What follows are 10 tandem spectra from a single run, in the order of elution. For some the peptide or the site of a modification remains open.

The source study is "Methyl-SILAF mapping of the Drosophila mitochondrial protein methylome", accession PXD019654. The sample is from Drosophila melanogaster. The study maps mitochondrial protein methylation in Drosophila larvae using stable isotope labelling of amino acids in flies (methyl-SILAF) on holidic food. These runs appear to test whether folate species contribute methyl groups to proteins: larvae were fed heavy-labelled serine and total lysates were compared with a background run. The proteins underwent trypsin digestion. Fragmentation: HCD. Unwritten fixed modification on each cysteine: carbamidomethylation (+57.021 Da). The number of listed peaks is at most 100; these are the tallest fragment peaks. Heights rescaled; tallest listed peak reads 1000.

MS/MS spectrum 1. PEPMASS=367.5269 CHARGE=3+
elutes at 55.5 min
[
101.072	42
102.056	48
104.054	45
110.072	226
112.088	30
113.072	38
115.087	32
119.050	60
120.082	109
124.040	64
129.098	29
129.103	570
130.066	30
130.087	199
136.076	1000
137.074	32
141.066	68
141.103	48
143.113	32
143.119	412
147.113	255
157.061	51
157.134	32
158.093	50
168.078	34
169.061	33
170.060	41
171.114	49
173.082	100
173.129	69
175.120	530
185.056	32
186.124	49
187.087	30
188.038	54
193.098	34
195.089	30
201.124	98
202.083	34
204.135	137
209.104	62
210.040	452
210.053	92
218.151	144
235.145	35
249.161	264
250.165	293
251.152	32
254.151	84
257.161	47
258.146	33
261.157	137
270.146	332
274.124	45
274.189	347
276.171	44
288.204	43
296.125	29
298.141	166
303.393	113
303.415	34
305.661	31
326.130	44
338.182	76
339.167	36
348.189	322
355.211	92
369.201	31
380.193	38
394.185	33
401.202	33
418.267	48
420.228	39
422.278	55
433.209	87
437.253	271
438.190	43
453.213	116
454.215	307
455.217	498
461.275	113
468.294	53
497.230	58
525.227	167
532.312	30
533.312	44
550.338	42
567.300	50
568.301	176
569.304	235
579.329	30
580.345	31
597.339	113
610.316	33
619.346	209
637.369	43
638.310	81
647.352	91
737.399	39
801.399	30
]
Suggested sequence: QGIGM[Oxidation]ELHAK selected as M+1 (confidence 90%)
Chemical formula: C46H78N14O15S; Calculated monoisotopic mass: 1098.5492 Da; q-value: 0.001; Species: Drosophila melanogaster; Order not fixed by the main ion series: Q1-I3, G4-M5
Annotated peaks: 101.072 -> a1; 102.056 -> imm. E; 104.054 -> imm. M; 110.072 -> imm. H; 129.103 -> y1-H2O; 130.087 -> y1-NH3; 147.113 -> y1; 158.093 -> a2; 168.078 -> b2-H2O; 169.061 -> b2-NH3; 201.124 -> y2-NH3; 218.151 -> y2; 338.182 -> b4-H2O; 339.167 -> b4-NH3; 355.211 -> y3; 369.201 -> y7-CH4SO^2; 401.202 -> y7^2; 468.294 -> y4; 579.329 -> y5-H2O; 597.339 -> y5; 737.399 -> y7-CH4SO; 801.399 -> y7

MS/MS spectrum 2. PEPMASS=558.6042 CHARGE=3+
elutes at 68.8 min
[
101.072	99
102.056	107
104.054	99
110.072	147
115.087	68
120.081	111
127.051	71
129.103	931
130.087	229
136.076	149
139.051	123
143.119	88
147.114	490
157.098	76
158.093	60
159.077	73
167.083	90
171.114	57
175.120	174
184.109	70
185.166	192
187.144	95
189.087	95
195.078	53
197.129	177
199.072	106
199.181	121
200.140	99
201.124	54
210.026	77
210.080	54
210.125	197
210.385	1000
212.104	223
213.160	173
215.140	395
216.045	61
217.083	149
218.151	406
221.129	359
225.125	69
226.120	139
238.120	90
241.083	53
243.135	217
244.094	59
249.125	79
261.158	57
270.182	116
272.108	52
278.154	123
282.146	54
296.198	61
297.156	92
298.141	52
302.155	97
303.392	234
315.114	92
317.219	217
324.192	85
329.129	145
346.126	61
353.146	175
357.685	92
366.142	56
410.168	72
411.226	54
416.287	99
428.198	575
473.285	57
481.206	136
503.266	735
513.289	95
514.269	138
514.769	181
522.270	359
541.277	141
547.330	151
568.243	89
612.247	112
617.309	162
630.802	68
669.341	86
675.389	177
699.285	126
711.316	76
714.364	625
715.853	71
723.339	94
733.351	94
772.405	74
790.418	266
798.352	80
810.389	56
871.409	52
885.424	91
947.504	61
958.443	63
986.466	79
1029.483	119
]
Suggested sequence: ELVSEETGNPNPQMK selected as M+1 (confidence 99%)
Chemical formula: C69H113N19O27S; Calculated monoisotopic mass: 1671.7774 Da; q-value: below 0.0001; Species: Drosophila melanogaster; Order not fixed by the main ion series: E1-L2, V3-E6, G8-N9, P12-Q13
Annotated peaks: 101.072 -> imm. Q; 102.056 -> a1; 104.054 -> imm. M; 129.103 -> y1-H2O; 130.087 -> y1-NH3; 147.114 -> y1; 215.140 -> a2; 225.125 -> b2-H2O; 243.135 -> b2; 278.154 -> y2; 324.192 -> b3-H2O; 346.126 -> int SEE; 357.685 -> y6^2; 411.226 -> b4-H2O; 503.266 -> y4; 617.309 -> y5; 714.364 -> y6; 885.424 -> y8; 986.466 -> y9

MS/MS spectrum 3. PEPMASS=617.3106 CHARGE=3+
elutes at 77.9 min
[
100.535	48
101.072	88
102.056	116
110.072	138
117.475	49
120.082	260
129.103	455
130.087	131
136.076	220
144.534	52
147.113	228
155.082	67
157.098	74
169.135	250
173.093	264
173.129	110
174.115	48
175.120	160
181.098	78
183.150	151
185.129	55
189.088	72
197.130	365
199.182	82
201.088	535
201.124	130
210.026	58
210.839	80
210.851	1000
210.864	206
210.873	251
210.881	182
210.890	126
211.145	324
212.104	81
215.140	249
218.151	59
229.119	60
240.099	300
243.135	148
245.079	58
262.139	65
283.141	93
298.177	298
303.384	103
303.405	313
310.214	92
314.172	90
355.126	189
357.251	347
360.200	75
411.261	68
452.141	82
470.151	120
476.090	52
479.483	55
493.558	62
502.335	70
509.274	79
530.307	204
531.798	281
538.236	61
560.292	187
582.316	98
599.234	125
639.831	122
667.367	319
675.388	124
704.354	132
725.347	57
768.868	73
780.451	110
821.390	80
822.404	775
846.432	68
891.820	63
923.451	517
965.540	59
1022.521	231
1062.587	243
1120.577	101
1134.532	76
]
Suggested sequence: AELEEDTPGQIHGIANR (confidence 99%)
Chemical formula: C77H124N24O29; Calculated monoisotopic mass: 1848.8966 Da; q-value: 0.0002; Order not fixed by the main ion series: A1-E2, G9-Q10, G13-I14, A15-N16
Annotated peaks: 101.072 -> imm. Q; 102.056 -> imm. E; 110.072 -> imm. H; 173.093 -> a2; 175.120 -> y1; 201.088 -> b2; 283.141 -> int PGQ; 314.172 -> b3; 360.200 -> y3; 530.307 -> y5; 531.798 -> y10^2; 582.316 -> y11^2; 639.831 -> y12^2; 667.367 -> y6; 704.354 -> y13^2; 768.868 -> y14^2; 780.451 -> y7; 965.540 -> y9; 1062.587 -> y10

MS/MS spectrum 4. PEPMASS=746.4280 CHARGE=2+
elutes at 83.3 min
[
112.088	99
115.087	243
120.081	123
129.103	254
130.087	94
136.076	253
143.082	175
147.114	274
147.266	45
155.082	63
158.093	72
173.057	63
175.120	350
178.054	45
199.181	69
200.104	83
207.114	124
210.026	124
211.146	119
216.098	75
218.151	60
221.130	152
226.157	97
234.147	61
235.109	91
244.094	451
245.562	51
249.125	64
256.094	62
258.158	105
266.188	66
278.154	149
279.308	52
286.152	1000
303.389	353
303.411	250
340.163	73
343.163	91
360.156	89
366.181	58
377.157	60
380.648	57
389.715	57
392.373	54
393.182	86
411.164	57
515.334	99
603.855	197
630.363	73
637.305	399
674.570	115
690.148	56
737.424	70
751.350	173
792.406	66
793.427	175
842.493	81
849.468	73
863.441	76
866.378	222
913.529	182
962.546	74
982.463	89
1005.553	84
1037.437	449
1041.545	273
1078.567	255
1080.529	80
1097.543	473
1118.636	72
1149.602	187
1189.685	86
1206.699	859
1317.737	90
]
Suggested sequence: [Formyl]-TRPPVAAGAVGLAQR (confidence 45%); or T[Formyl]RPPVAAGAVGLAQR (confidence 20%); or something unlisted (confidence 35%)
The doubt is over which residue is modified.
Annotated peaks for the first candidate: 112.088 -> imm. R-NH3; 158.093 -> y1-NH3; 175.120 -> y1; 200.104 -> int AAG; 258.158 -> a2; 286.152 -> b2; 366.181 -> b3-NH3; 389.715 -> b8^2; 603.855 -> y13^2; 737.424 -> precursor-H2O^2; 842.493 -> y9; 849.468 -> b9; 913.529 -> y10; 1005.553 -> b11; 1118.636 -> b12; 1189.685 -> b13; 1206.699 -> y13; 1317.737 -> b14

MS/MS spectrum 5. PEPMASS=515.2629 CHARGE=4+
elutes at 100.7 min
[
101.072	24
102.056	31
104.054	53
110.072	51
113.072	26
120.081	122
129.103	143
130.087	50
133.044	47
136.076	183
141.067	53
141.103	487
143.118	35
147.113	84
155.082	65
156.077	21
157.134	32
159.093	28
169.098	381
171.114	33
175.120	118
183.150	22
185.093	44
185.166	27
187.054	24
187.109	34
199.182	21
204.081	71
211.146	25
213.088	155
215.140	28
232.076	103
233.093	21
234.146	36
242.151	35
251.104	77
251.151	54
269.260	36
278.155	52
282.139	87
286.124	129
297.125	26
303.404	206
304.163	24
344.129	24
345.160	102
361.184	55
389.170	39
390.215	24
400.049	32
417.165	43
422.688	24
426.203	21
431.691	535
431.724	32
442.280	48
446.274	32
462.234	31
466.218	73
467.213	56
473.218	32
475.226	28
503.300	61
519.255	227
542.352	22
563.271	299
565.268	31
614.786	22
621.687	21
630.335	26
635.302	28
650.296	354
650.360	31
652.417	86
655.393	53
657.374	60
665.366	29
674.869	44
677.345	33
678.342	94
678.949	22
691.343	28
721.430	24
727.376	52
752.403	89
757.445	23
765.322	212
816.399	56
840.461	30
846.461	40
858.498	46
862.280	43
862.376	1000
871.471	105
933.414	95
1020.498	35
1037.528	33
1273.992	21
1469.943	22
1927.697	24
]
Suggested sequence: CAIQCVDKHVGLIPGMMK selected as M+1 (confidence 98%)
Chemical formula: C87H149N25O24S4; Calculated monoisotopic mass: 2056.0090 Da; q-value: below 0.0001; Species: Drosophila melanogaster; Order not fixed by the main ion series: C1-A2, C5-V10, G11-L12, G15-M16
Annotated peaks: 101.072 -> imm. Q; 104.054 -> imm. M; 110.072 -> imm. H; 129.103 -> y1-H2O; 130.087 -> y1-NH3; 133.044 -> a1; 147.113 -> y1; 204.081 -> a2; 232.076 -> b2; 278.155 -> y2; 282.139 -> y5^2; 345.160 -> b3; 466.218 -> y4; 473.218 -> b4; 563.271 -> y5; 691.343 -> b12^2; 846.461 -> y8

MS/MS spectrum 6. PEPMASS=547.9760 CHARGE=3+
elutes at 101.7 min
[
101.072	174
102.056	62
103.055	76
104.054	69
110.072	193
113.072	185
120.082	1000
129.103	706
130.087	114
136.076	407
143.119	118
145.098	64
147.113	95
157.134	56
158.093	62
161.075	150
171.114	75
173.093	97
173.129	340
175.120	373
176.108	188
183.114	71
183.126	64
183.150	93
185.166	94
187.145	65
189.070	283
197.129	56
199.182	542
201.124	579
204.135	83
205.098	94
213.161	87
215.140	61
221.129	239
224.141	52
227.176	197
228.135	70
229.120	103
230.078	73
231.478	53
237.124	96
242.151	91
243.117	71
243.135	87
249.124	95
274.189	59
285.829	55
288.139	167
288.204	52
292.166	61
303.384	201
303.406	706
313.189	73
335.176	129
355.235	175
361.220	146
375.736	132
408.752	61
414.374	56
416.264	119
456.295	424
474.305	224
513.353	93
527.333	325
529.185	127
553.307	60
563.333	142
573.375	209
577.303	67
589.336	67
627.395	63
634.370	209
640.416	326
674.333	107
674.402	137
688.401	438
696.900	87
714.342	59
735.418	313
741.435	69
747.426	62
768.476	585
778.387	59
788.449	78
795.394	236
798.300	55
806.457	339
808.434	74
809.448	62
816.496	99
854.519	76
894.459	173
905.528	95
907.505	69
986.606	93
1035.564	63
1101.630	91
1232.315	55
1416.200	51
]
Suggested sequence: FTYKDGIKDVISVR selected as M+1 (confidence 99%)
Chemical formula: C75H121N19O22; Calculated monoisotopic mass: 1639.8934 Da; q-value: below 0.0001; Species: Drosophila melanogaster; Order not fixed by the main ion series: Y3-K4, G6-I7
Annotated peaks: 120.082 -> imm. F; 136.076 -> imm. Y; 158.093 -> y1-NH3; 175.120 -> y1; 221.129 -> a2; 249.124 -> b2; 274.189 -> y2; 361.220 -> y3; 408.752 -> y7^2; 456.295 -> y4-H2O; 474.305 -> y4; 573.375 -> y5; 688.401 -> y6; 696.900 -> y12^2; 747.426 -> y13^2; 816.496 -> y7; 986.606 -> y9; 1101.630 -> y10

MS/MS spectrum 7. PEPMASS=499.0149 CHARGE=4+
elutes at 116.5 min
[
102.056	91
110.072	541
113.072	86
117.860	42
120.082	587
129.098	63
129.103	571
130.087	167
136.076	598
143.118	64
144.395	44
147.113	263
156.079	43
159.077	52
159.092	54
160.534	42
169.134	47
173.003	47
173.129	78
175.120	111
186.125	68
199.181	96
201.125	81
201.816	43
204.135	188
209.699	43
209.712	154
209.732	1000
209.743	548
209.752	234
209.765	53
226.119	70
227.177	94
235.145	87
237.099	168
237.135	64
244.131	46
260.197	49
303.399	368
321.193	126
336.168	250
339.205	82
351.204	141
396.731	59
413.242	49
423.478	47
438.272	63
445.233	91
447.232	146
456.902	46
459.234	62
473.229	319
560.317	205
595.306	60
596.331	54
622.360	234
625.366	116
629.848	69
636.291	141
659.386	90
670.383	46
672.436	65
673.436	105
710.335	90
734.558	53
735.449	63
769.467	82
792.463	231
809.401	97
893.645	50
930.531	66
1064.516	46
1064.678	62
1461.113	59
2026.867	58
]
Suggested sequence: [Formyl]-AHVHYVVTEHGIASLFGK (confidence 90%)
Chemical formula: C92H137N25O25; Calculated monoisotopic mass: 1992.0217 Da; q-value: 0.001; Species: Drosophila melanogaster; Order not fixed by the main ion series: A1-H2, V7-E9, A13-L15
Annotated peaks: 102.056 -> imm. E; 110.072 -> imm. H; 120.082 -> imm. F; 129.103 -> y1-H2O; 130.087 -> y1-NH3; 136.076 -> imm. Y; 147.113 -> y1; 186.125 -> y2-H2O; 204.135 -> y2; 237.099 -> b2; 336.168 -> b3; 351.204 -> y3; 396.731 -> y8^2; 445.233 -> a4; 459.234 -> b8-H2O^2; 473.229 -> b4; 622.360 -> y6; 629.848 -> y12^2; 636.291 -> b5; 735.449 -> y7; 792.463 -> y8; 1064.516 -> b9

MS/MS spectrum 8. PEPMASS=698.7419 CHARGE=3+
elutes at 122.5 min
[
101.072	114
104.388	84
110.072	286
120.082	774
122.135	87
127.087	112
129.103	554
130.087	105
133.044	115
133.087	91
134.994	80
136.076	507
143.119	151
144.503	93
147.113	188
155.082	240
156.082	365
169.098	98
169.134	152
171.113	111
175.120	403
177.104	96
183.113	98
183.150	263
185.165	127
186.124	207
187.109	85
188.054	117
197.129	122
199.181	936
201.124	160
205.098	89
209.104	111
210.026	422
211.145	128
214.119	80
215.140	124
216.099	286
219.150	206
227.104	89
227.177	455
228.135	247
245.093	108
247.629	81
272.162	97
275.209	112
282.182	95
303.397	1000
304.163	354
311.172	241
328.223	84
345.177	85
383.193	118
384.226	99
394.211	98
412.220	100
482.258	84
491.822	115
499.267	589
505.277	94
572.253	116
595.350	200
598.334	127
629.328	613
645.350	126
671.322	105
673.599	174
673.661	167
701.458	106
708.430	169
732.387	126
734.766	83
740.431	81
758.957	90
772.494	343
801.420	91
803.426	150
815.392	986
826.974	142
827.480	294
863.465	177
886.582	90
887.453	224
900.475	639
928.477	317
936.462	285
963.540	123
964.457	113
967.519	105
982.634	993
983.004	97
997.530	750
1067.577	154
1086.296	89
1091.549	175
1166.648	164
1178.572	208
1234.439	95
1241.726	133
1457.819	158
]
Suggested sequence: IITNPVNTCVPIAAEILKK (confidence 99%)
Chemical formula: C94H164N24O27S; Calculated monoisotopic mass: 2093.1918 Da; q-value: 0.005; Species: Drosophila melanogaster; Order not fixed by the main ion series: P5-T8, C9-V10, P11-I12, A14-L17
Annotated peaks: 129.103 -> y1-H2O; 130.087 -> y1-NH3; 133.044 -> imm. C(cam); 147.113 -> y1; 199.181 -> a2; 227.177 -> b2; 275.209 -> y2; 328.223 -> b3; 491.822 -> y9^2; 701.458 -> y6; 772.494 -> y7; 826.974 -> y15^2; 982.634 -> y9; 1241.726 -> y11

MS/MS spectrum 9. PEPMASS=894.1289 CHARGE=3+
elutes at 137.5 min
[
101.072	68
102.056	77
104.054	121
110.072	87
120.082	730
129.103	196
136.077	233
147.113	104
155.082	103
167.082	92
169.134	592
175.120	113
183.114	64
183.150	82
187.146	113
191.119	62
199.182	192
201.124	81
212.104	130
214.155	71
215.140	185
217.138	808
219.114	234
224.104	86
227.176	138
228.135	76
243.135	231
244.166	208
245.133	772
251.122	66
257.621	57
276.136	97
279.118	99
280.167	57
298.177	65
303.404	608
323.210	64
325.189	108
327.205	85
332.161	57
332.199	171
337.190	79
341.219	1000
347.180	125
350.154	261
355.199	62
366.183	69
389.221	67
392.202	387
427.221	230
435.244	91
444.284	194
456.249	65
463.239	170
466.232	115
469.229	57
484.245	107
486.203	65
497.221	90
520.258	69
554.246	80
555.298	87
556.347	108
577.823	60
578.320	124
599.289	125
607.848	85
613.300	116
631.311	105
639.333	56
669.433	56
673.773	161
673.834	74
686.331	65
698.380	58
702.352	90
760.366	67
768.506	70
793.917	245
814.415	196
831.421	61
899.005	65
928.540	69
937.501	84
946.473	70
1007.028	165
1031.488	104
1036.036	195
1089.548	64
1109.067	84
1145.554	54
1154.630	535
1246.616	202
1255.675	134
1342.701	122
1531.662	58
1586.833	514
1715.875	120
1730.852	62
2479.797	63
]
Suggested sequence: IMFAFGPSLEPFSTPECVISKPPK selected as M+1 (confidence 99%)
Chemical formula: C125H191N27O34S2; Calculated monoisotopic mass: 2678.3488 Da; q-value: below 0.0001; Species: Drosophila melanogaster; Order not fixed by the main ion series: I1-M2, F5-G6, P7-L9, P11-F12, P15-E16, S20-K21
Annotated peaks: 102.056 -> imm. E; 104.054 -> imm. M; 120.082 -> imm. F; 129.103 -> y1-H2O; 147.113 -> y1; 155.082 -> int GP; 183.114 -> int SL-H2O; 191.119 -> int FA-CO; 201.124 -> int SL; 215.140 -> int LE-CO; 217.138 -> a2; 219.114 -> int FA; 243.135 -> int LE; 244.166 -> y2; 245.133 -> b2; 251.122 -> int MF-CO; 276.136 -> int AFG; 279.118 -> int MF; 280.167 -> int PSL-H2O; 298.177 -> int PSL; 323.210 -> y3-H2O; 332.161 -> int PFS; 341.219 -> y3; 350.154 -> int MFA; 355.199 -> int GPSL; 366.183 -> int FAF; 392.202 -> b3; 427.221 -> int PSLE; 435.244 -> a4; 463.239 -> b4; 486.203 -> int PECV; 497.221 -> int MFAF; 556.347 -> y5; 577.823 -> y10^2; 578.320 -> y10^2 M+1; 599.289 -> int PECVI; 669.433 -> y6; 768.506 -> y7; 793.917 -> y14^2; 928.540 -> y8; 1007.028 -> y18^2; 1109.067 -> y20^2; 1154.630 -> y10; 1255.675 -> y11; 1342.701 -> y12; 1586.833 -> y14; 1715.875 -> y15

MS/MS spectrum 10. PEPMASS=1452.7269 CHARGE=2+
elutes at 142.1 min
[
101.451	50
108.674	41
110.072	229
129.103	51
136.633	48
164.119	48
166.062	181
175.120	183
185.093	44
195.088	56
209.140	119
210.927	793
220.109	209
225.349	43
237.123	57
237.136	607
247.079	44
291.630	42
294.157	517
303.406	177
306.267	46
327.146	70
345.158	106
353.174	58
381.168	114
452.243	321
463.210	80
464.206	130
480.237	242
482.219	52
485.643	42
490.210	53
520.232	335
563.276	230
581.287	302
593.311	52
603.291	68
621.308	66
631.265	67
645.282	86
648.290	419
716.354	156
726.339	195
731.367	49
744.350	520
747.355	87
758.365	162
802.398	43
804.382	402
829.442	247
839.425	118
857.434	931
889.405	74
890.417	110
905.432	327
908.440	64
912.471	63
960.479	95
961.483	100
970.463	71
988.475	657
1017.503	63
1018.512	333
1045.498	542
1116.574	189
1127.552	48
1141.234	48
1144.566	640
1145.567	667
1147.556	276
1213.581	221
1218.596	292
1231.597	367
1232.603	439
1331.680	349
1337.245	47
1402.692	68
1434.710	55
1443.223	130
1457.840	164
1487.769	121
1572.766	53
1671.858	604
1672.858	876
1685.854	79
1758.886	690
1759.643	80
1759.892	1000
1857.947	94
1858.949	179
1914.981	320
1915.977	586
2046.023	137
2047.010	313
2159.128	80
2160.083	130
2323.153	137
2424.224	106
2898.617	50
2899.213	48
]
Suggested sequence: VHGWTYLMGVSPSGVLAELTGVQGGCAR selected as M+2 (confidence 99%)
Chemical formula: C127H200N36O38S2; Calculated monoisotopic mass: 2901.4266 Da; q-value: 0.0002; Order not fixed by the main ion series: V1-H2, P12-S13, G14-V15, G25-A27
Annotated peaks: 110.072 -> imm. H; 175.120 -> y1; 185.093 -> int SP; 195.088 -> int HG; 209.140 -> a2; 237.136 -> b2; 294.157 -> b3; 327.146 -> int GWT-H2O; 345.158 -> int GWT; 381.168 -> int HGW; 452.243 -> a4; 463.210 -> y4; 480.237 -> b4; 482.219 -> int HGWT; 520.232 -> y5; 563.276 -> b5-H2O; 581.287 -> b5; 631.265 -> y6-NH3; 648.290 -> y6; 716.354 -> a6; 726.339 -> b6-H2O; 744.350 -> b6; 747.355 -> y7; 804.382 -> y8; 829.442 -> a7; 839.425 -> b7-H2O; 857.434 -> b7; 905.432 -> y9; 960.479 -> a8; 961.483 -> a8 M+1; 970.463 -> b8-H2O; 988.475 -> b8; 1017.503 -> a9; 1018.512 -> y10; 1045.498 -> b9; 1116.574 -> a10; 1144.566 -> b10; 1145.567 -> b10 M+1; 1147.556 -> y11; 1213.581 -> b11-H2O; 1218.596 -> y12; 1231.597 -> b11; 1232.603 -> b11 M+1; 1331.680 -> y13; 1443.223 -> precursor-NH3^2; 1487.769 -> y15; 1671.858 -> y17; 1672.858 -> y17 M+1; 1758.886 -> y18; 1759.892 -> y18 M+1; 1857.947 -> y19; 1858.949 -> y19 M+1; 1914.981 -> y20; 1915.977 -> y20 M+1; 2046.023 -> y21; 2047.010 -> y21 M+1